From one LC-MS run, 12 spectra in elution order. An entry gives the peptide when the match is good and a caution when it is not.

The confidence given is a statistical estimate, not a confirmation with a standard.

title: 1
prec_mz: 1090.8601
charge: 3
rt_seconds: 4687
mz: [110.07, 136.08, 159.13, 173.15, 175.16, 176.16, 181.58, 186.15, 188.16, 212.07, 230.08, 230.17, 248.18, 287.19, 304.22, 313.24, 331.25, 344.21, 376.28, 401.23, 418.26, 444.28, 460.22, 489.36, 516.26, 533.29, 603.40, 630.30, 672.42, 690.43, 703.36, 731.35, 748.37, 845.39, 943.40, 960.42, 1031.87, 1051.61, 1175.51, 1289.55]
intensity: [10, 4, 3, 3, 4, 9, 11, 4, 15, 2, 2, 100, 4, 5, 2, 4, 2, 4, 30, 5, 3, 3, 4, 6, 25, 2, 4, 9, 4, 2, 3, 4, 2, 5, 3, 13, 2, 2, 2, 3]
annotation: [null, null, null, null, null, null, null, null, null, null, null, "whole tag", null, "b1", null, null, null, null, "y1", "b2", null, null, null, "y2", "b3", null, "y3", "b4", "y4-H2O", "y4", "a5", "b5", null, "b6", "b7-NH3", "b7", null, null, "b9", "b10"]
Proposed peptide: [+229.1629]-GNDNTNDTNNLS[+79.9663]SAK[+229.1629]TS[+79.9663]NISNLK[+229.1629] selected as M+1
How sure: 20%
Other contenders: [+229.1629]-GNDNTNDTNNLSS[+79.9663]AK[+229.1629]TS[+79.9663]NISNLK[+229.1629] selected as M+1 (prob. 15%); [+229.1629]-GNDNTNDTNNLSSAK[+229.1629]T[+79.9663]S[+79.9663]NISNLK[+229.1629] selected as M+1 (prob. 10%); [+229.1629]-GNDNTNDTNNLS[+79.9663]S[+79.9663]AK[+229.1629]TSNISNLK[+229.1629] selected as M+1 (prob. 10%); something else (prob. 45%)
The peaks do not settle the modification site.
Neutral mass: 3269.558 Da (M+1 peak)

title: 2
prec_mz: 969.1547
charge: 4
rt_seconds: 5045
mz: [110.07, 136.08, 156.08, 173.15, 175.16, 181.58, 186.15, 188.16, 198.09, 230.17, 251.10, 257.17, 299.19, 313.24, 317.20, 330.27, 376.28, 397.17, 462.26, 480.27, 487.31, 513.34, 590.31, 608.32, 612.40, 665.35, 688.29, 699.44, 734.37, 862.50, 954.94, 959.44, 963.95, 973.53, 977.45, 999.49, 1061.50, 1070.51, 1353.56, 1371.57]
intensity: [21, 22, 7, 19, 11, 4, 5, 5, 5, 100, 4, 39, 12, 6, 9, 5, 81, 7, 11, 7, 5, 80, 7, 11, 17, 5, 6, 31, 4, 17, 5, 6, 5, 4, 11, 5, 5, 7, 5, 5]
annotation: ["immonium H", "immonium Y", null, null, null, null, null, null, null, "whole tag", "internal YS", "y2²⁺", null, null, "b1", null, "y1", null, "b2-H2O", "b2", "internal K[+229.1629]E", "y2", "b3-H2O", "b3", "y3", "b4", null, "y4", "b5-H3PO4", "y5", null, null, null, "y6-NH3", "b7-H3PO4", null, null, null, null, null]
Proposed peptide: [+229.1629]-SYQGS[+79.9663]QDYDDK[+229.1629]ES[+79.9663]VNS[+79.9663]S[+79.9663]SQQYSVHK[+229.1629]
How sure: 30%
Other contenders: [+229.1629]-SYQGS[+79.9663]QDY[+79.9663]DDK[+229.1629]ES[+79.9663]VNS[+79.9663]SSQQYSVHK[+229.1629] (prob. 20%); [+229.1629]-SYQGS[+79.9663]QDY[+79.9663]DDK[+229.1629]ES[+79.9663]VNSS[+79.9663]SQQYSVHK[+229.1629] (prob. 15%); [+229.1629]-SYQGS[+79.9663]QDY[+79.9663]DDK[+229.1629]ESVNS[+79.9663]S[+79.9663]SQQYSVHK[+229.1629] (prob. 15%); something else (prob. 20%)
The peaks do not settle the modification site.
Taxon: Plasmodium falciparum; Neutral mass: 3872.590 Da

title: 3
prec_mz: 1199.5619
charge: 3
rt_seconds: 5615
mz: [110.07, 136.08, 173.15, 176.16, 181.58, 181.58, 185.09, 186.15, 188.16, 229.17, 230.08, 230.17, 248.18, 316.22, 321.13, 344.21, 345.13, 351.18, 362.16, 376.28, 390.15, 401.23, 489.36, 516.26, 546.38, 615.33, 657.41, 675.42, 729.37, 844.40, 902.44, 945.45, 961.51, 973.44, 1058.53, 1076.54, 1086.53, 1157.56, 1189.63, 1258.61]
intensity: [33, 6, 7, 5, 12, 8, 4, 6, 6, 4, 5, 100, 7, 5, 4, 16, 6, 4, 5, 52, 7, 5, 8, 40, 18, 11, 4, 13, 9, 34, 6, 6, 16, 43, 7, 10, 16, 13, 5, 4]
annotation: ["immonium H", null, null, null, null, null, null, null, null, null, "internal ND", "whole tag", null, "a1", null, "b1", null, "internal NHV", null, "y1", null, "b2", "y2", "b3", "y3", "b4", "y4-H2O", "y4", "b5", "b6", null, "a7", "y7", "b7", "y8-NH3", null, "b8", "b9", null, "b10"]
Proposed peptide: [+229.1629]-NGDVNDEIATTTSS[+79.9663]NHVNMVLNGNDEGIK[+229.1629]
How sure: 25%
Other contenders: [+229.1629]-NGDVNDEIATTTS[+79.9663]SNHVNMVLNGNDEGIK[+229.1629] (prob. 25%); [+229.1629]-NGDVNDEIATTT[+79.9663]SSNHVNMVLNGNDEGIK[+229.1629] (prob. 20%); [+229.1629]-NGDVNDEIATT[+79.9663]TSSNHVNMVLNGNDEGIK[+229.1629] (prob. 20%); something else (prob. 10%)
The peaks do not settle the modification site.
Taxon: Plasmodium falciparum; Neutral mass: 3595.664 Da

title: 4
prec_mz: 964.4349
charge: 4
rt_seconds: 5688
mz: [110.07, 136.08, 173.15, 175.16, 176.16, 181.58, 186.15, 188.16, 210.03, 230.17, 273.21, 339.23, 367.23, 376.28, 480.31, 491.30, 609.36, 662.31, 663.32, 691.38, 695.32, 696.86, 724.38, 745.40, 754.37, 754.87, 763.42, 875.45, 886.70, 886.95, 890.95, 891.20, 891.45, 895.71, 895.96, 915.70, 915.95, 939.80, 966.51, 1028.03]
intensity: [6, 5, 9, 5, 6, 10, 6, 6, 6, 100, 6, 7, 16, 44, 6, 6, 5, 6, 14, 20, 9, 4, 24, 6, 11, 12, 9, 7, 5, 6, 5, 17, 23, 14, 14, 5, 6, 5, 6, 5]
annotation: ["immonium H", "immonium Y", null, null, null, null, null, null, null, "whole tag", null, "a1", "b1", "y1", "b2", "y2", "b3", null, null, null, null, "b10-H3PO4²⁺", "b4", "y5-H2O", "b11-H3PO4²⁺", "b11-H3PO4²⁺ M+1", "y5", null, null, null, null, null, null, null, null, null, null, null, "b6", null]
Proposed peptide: [+229.1629]-HLEDLERSNS[+79.9663]DIYS[+79.9663]ES[+79.9663]QK[+229.1629]FDNASDK[+229.1629]
How sure: 10%
Other contenders: [+229.1629]-HLEDLERS[+79.9663]NSDIYS[+79.9663]ES[+79.9663]QK[+229.1629]FDNASDK[+229.1629] (prob. 10%); [+229.1629]-HLEDLERSNS[+79.9663]DIYSES[+79.9663]QK[+229.1629]FDNAS[+79.9663]DK[+229.1629] (prob. 10%); [+229.1629]-HLEDLERSNS[+79.9663]DIYS[+79.9663]ESQK[+229.1629]FDNAS[+79.9663]DK[+229.1629] (prob. 10%); something else (prob. 60%)
The peaks do not settle the modification site.
Neutral mass: 3853.710 Da

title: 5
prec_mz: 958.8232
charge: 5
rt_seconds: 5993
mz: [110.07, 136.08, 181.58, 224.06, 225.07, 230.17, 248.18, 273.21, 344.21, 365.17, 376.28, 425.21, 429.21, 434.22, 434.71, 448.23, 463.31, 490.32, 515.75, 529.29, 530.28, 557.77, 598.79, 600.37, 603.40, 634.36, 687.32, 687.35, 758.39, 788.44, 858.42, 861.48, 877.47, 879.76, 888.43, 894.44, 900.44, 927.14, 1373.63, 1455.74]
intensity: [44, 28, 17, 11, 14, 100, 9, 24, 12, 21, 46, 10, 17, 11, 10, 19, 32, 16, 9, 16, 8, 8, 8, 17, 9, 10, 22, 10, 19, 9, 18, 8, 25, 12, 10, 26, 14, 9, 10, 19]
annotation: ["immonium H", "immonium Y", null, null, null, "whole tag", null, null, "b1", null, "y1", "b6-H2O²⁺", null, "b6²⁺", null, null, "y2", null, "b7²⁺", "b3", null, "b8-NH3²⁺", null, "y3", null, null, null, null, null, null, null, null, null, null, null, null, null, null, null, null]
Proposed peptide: [+229.1629]-NANHSNYTTAQAT[+79.9663]TN[+0.9840]GYEAIGENTFEHGTSFENC[+57.0215]FHSK[+229.1629] selected as M+1
How sure: 35%
Other contenders: [+229.1629]-NANHSNYTTAQAT[+79.9663]TNGYEAIGEN[+0.9840]TFEHGTSFENC[+57.0215]FHSK[+229.1629] selected as M+1 (prob. 5%); something else (prob. 60%)
Neutral mass: 4789.080 Da (M+1 peak)

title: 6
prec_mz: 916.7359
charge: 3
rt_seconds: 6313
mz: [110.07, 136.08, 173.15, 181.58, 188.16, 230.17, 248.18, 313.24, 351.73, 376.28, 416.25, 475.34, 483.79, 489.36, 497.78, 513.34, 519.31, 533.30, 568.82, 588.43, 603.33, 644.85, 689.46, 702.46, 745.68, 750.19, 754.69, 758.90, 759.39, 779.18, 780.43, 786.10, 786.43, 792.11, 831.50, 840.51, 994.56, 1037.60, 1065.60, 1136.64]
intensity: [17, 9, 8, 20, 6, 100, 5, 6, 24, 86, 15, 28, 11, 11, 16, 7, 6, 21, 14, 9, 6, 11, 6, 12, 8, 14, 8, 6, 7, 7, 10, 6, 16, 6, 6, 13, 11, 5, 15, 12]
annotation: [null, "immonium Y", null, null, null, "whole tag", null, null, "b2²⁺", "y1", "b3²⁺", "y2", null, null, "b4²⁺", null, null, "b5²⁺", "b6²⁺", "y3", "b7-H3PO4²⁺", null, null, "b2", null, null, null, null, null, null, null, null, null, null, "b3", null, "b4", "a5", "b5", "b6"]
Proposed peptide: [+229.1629]-K[+229.1629]DEYAAS[+79.9663]T[+79.9663]NNS[+79.9663]S[+79.9663]NLVK[+229.1629]
How sure: 98%
PTMs: a TMT 6/10/11-plex tag on the N-terminus, a TMT 6/10/11-plex tag on K1, phosphorylation on S7, phosphorylation on T8, phosphorylation on S11, phosphorylation on S12 and a TMT 6/10/11-plex tag on K16; Elemental formula: C96[13C]12H181N24[15N]3O47P4; Theoretical neutral mass: 2747.1867 Da; Matched intensity: 64%; Backbone bonds with an ion: 8 of 15; Taxon: Plasmodium falciparum; Neutral mass: 2747.186 Da

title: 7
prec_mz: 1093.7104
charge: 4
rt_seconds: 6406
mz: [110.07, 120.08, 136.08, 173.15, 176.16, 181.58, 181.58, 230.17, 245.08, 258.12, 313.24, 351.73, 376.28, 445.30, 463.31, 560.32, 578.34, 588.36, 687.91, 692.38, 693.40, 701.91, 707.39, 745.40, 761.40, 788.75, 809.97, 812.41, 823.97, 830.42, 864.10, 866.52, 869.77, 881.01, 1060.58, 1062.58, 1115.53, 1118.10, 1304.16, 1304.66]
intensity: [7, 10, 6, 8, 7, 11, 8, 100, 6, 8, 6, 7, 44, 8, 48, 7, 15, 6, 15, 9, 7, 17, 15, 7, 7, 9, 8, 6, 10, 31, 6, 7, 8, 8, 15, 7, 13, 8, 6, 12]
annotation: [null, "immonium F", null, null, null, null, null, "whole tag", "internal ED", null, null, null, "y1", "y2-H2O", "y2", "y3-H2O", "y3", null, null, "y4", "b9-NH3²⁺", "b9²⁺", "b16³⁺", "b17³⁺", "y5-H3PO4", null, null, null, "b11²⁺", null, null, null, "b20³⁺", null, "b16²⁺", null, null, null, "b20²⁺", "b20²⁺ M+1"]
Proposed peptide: [+229.1629]-SRQGTQASK[+229.1629]PFLSSADNEEDEES[+79.9663]S[+79.9663]FS[+79.9663]S[+79.9663]NDSK[+229.1629]
How sure: 80%
Other contenders: something else (prob. 20%)
Neutral mass: 4370.812 Da

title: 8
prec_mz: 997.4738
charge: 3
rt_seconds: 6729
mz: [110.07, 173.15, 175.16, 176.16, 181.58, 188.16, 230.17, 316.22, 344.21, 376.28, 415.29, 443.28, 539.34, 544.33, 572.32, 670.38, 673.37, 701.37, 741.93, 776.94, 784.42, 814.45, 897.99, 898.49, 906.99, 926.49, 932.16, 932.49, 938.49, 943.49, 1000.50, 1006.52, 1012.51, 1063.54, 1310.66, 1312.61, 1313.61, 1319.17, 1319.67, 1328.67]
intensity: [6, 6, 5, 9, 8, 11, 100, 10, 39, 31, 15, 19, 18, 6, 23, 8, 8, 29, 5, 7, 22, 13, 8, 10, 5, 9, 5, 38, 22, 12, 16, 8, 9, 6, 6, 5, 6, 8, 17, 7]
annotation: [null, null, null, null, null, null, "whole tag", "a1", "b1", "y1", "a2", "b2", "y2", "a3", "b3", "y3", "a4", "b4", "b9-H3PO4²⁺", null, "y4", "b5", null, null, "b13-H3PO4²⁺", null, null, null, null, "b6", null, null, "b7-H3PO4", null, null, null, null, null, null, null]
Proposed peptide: [+229.1629]-NVEELES[+79.9663]LK[+229.1629]SAGDT[+79.9663]NNMYK[+229.1629] selected as M+1
How sure: 70%
Other contenders: [+229.1629]-NVEELES[+79.9663]LK[+229.1629]S[+79.9663]AGDTNNMYK[+229.1629] selected as M+1 (prob. 10%); something else (prob. 20%)
The peaks do not settle the modification site.
Neutral mass: 2989.400 Da (M+1 peak)

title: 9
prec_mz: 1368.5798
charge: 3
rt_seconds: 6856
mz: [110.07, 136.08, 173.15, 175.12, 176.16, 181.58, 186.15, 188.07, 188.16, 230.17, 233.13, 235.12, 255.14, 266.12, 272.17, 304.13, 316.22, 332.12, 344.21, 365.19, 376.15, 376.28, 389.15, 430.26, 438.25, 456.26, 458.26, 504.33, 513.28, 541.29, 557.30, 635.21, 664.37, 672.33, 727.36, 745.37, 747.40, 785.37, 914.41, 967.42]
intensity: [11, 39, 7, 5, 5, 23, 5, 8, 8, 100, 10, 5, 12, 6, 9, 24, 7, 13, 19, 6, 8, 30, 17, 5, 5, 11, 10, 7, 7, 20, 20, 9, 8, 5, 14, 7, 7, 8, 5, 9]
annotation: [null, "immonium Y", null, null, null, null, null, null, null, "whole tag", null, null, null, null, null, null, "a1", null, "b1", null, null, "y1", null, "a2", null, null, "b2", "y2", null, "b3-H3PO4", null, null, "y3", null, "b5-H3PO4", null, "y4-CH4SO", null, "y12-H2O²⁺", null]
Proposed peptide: [+229.1629]-NNT[+79.9663]ADFT[+79.9663]PQRYDTDQTINFEC[+57.0215]IEEM[+15.9949]C[+57.0215]QK[+229.1629] selected as M+1
How sure: 30%
Other contenders: [+229.1629]-NNTADFT[+79.9663]PQRYDT[+79.9663]DQTINFEC[+57.0215]IEEM[+15.9949]C[+57.0215]QK[+229.1629] selected as M+1 (prob. 15%); [+229.1629]-NNTADFT[+79.9663]PQRY[+79.9663]DTDQTINFEC[+57.0215]IEEM[+15.9949]C[+57.0215]QK[+229.1629] selected as M+1 (prob. 10%); [+229.1629]-NNT[+79.9663]ADFTPQRY[+79.9663]DTDQTINFEC[+57.0215]IEEM[+15.9949]C[+57.0215]QK[+229.1629] selected as M+1 (prob. 10%); something else (prob. 35%)
The peaks do not settle the modification site.
Neutral mass: 4102.718 Da (M+1 peak)

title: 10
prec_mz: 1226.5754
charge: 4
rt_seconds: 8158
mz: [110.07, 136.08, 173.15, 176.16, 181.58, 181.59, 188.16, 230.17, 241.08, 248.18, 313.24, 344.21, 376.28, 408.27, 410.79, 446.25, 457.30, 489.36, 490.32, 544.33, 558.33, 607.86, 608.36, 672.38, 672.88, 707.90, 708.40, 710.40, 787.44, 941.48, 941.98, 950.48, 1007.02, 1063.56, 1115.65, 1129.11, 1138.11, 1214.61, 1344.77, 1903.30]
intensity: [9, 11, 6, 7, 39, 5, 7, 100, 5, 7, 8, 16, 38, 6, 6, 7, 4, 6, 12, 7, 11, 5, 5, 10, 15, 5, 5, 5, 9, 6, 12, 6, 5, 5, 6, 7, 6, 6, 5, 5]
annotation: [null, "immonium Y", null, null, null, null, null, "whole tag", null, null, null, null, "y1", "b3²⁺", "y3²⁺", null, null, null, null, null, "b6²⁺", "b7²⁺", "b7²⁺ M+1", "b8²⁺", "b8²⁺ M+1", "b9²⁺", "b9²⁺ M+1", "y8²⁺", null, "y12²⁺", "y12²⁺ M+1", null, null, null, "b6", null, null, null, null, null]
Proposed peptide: [+229.1629]-LK[+229.1629]DEGNVEALT[+79.9663]DDGEEGS[+79.9663]INEADPYSDYFSSDSK[+229.1629]K[+229.1629] selected as M+2
How sure: 55%
Other contenders: [+229.1629]-LK[+229.1629]DEGNVEALTDDGEEGS[+79.9663]INEADPYS[+79.9663]DYFSSDSK[+229.1629]K[+229.1629] selected as M+2 (prob. 5%); [+229.1629]-LK[+229.1629]DEGNVEALT[+79.9663]DDGEEGSINEADPYS[+79.9663]DYFSSDSK[+229.1629]K[+229.1629] selected as M+2 (prob. 5%); something else (prob. 35%)
The peaks do not settle the modification site.
Neutral mass: 4902.272 Da (M+2 peak)

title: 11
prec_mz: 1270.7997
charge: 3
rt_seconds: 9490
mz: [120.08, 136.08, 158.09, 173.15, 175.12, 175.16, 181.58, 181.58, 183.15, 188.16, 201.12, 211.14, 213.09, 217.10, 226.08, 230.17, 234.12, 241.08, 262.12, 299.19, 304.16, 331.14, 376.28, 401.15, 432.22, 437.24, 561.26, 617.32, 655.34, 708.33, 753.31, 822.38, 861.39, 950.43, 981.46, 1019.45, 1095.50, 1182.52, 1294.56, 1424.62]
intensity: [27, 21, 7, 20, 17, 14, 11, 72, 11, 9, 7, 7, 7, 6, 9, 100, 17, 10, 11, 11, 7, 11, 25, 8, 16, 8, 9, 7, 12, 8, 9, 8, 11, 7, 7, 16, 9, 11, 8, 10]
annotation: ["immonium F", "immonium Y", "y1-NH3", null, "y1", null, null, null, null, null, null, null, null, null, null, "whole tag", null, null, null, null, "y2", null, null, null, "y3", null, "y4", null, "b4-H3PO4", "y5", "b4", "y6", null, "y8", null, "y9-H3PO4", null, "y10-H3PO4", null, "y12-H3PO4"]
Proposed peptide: [+229.1629]-S[+79.9663]QNNAS[+79.9663]GENFS[+79.9663]QMNFYNQYS[+79.9663]GANFEQER
How sure: 50%
Other contenders: [+229.1629]-S[+79.9663]QNNAS[+79.9663]GENFSQMNFY[+79.9663]NQYS[+79.9663]GANFEQER (prob. 20%); [+229.1629]-S[+79.9663]QNNASGENFS[+79.9663]QMNFY[+79.9663]NQYS[+79.9663]GANFEQER (prob. 15%)
The peaks do not settle the modification site.
Taxon: Plasmodium falciparum; Neutral mass: 3809.377 Da

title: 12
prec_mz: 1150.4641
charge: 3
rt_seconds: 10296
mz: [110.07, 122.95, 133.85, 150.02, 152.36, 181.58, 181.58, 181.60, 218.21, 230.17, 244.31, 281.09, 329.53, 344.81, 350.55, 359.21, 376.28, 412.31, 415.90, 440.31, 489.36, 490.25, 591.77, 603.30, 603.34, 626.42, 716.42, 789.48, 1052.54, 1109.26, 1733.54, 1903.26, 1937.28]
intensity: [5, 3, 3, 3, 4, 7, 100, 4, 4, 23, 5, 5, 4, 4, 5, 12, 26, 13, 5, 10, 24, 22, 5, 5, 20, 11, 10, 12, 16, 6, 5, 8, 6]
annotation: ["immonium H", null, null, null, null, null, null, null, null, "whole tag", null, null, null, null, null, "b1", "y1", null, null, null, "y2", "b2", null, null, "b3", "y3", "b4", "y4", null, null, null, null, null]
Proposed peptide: [+229.1629]-EMLLLS[+79.9663]DS[+79.9663]NS[+79.9663]S[+79.9663]STC[+57.0215]DDENIYHLK[+229.1629]
How sure: 10%
Other contenders: [+229.1629]-EMLLLS[+79.9663]DS[+79.9663]NSS[+79.9663]S[+79.9663]TC[+57.0215]DDENIYHLK[+229.1629] (prob. 10%); [+229.1629]-EMLLLS[+79.9663]DS[+79.9663]NS[+79.9663]SS[+79.9663]TC[+57.0215]DDENIYHLK[+229.1629] (prob. 10%); [+229.1629]-EMLLLS[+79.9663]DSNS[+79.9663]S[+79.9663]S[+79.9663]TC[+57.0215]DDENIYHLK[+229.1629] (prob. 10%); something else (prob. 60%)
The peaks do not settle the modification site.
Neutral mass: 3448.370 Da

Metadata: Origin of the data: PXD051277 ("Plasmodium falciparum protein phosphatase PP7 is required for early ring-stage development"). The sample was sourced from Plasmodium falciparum 3D7. The study examines the role of the calcium-dependent phosphatase PP7 in asexual blood-stage Plasmodium falciparum using a rapamycin-inducible DiCre gene disruption line. Schizonts from vehicle (DMSO) and rapamycin-treated PP7-HA:loxP parasites (five replicates each) were pooled into one TMT10plex set for phosphoproteomics, so each run mixes both conditions. Sample conditions: strain: 3D7 DiCre PP7-HA:loxP; material: schizonts (saponin-lysed parasite pellet); medium: RPMI 1640 with Albumax II in human erythrocytes; extract: SMOAC phosphopeptide enrichment, basic reversed-phase fractionation; tmt channels: vehicle (DMSO) vs rapamycin-induced PP7 disruption, 5 each; fraction: fraction 4. Digest: trypsin. The fragmentation method was HCD, and the measurements were made on Orbitrap Eclipse.